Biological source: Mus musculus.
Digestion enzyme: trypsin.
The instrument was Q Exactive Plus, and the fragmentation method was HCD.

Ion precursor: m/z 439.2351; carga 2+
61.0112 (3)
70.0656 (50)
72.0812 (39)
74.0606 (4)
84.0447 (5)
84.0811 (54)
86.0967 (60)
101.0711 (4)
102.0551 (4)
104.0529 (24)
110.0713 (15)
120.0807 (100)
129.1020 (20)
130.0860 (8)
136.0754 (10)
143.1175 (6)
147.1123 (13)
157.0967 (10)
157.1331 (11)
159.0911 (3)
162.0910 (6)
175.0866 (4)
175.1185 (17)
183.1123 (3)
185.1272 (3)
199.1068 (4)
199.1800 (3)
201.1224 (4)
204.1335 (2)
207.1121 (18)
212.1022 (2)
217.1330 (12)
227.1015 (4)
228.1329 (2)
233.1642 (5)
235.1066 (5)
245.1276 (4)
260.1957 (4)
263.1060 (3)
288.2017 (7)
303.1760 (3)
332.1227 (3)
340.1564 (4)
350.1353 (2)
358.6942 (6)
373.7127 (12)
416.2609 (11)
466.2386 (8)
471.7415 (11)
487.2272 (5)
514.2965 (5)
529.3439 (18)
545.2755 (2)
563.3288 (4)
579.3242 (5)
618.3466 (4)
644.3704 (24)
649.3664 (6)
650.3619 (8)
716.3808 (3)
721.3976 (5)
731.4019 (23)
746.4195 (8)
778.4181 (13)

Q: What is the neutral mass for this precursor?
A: The value is 876.456 Da, the product of (m/z − 1.00728) and 2.

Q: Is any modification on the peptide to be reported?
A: No.

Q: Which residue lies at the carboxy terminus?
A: Lysine, K.

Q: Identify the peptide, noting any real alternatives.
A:
1. MPNQFLK	fairly high

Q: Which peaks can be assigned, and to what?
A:
147.1123: y1 +K
260.1957: y2 +L
649.3664: y5 +NQF
746.4195: y6 +P
373.7127: y6^2
129.1020: y1-H2O
130.0860: y1-NH3
487.2272: PNQF internal
70.0656: immonium P
84.0447: immonium Q-NH3
84.0811: immonium K-NH3
86.0967: immonium L/I
101.0711: immonium Q
104.0529: immonium M
120.0807: immonium F
Probably mixed in: VGASFLQR, 2+, precursor 439.25. Ions: b2 157.0967, y1 175.1185, b3 228.1329, y2 303.1760, y3 416.2609, y4 563.3288, y5 650.3619, y6 721.3976, y7 778.4181